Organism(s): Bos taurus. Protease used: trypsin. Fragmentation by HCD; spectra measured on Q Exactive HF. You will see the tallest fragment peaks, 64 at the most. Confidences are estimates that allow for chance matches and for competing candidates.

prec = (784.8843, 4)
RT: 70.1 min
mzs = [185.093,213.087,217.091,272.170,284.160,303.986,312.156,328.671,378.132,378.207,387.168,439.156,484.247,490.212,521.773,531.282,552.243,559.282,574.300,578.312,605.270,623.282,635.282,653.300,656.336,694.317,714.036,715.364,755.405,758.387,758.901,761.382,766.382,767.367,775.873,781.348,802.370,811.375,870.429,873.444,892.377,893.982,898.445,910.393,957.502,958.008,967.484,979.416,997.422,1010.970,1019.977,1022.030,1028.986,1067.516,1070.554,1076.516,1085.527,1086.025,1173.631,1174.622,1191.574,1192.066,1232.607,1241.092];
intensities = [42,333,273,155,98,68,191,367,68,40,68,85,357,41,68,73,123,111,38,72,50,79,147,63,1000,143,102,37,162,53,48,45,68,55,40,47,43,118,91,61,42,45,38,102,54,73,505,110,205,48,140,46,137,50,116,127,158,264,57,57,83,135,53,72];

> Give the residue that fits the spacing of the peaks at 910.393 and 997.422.
That is a gap of 87.029, so it matches serine (S) (residue mass 87.032).

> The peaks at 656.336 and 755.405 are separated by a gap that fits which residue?
For a gap of 99.069, the match is valine (V), with residue mass 99.068.

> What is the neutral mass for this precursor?
Mass (neutral) 3135.508 Da, computed as (m/z − 1.00728) × 4.

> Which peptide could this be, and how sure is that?
EN(+0.98)GHIAASESPEELRPPGPSLPDVPGTEPR
Confidence in the match: highly likely
Other possibilities: none close

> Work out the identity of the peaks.
272.170 [y2+], 559.282 [y5+], 656.336 [y6+], 328.671 [y6++], 755.405 [y7+], 378.207 [y7++], 870.429 [y8+], 967.484 [y9+], 484.247 [y9++], 758.387 [y15++], 957.502 [y18++], 1022.030 [y19++], 1070.554 [y20++], 714.036 [y20+++], 439.156 [b4+], 552.243 [b5+], 623.282 [b6+], 694.317 [b7+], 781.348 [b8+], 910.393 [b9+], 997.422 [b10+], 811.375 [b15++], 1028.986 [b20++], 1085.527 [b21++], 1191.574 [b23++], 1241.092 [b24++], 605.270 [b6-H2O+], 892.377 [b9-H2O+], 979.416 [b10-H2O+], 490.212 [b10-H2O++], 802.370 [b15-H2O++], 1019.977 [b20-H2O++], 1076.516 [b21-H2O++], 185.093 [internal-SP], 213.087 [internal-PD], 312.156 [internal-PDV], 958.008 [y18++ isotope], 1086.025 [b21++ isotope], 1192.066 [b23++ isotope]

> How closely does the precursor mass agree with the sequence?
Against the calculated m/z of 784.8850, the error is -0.9 ppm.